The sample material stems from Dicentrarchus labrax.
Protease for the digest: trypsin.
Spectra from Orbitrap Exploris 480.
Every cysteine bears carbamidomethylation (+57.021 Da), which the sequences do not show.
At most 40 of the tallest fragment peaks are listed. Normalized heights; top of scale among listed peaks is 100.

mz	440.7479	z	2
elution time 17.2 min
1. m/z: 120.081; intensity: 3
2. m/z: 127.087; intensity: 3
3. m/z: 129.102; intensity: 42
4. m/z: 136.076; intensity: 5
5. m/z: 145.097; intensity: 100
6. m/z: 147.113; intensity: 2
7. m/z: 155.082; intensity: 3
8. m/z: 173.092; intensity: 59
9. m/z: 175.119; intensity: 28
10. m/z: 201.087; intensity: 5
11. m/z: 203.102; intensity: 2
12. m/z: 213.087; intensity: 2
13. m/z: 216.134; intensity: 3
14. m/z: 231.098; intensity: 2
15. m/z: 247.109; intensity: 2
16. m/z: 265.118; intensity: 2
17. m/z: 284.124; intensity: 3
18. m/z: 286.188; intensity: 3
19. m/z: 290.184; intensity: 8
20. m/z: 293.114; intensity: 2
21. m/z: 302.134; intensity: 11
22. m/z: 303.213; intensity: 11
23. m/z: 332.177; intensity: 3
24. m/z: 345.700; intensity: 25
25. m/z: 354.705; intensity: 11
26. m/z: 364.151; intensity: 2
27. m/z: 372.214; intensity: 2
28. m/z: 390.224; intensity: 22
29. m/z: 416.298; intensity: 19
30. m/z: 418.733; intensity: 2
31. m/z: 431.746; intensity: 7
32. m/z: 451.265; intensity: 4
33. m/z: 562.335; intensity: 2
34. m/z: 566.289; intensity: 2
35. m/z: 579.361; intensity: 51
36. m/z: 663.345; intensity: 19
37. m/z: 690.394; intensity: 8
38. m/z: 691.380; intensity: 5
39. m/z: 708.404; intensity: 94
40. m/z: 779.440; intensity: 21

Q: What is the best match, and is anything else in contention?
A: {"TAEYLKR": "99%"}

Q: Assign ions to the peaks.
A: 136.076 [imm. Y], 145.097 [a2], 155.082 [b2-H2O], 173.092 [b2], 175.119 [y1], 201.087 [int AE], 265.118 [int EY-CO], 284.124 [b3-H2O], 286.188 [y2-NH3], 290.184 [y4 2+], 293.114 [int EY], 302.134 [b3], 303.213 [y2], 345.700 [y5-H2O 2+], 354.705 [y5 2+], 364.151 [int AEY], 390.224 [y6 2+], 416.298 [y3], 431.746 [prec-H2O 2+], 562.335 [y4-NH3], 579.361 [y4], 690.394 [y5-H2O], 691.380 [y5-NH3], 708.404 [y5], 779.440 [y6]

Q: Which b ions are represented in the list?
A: b2 and b3.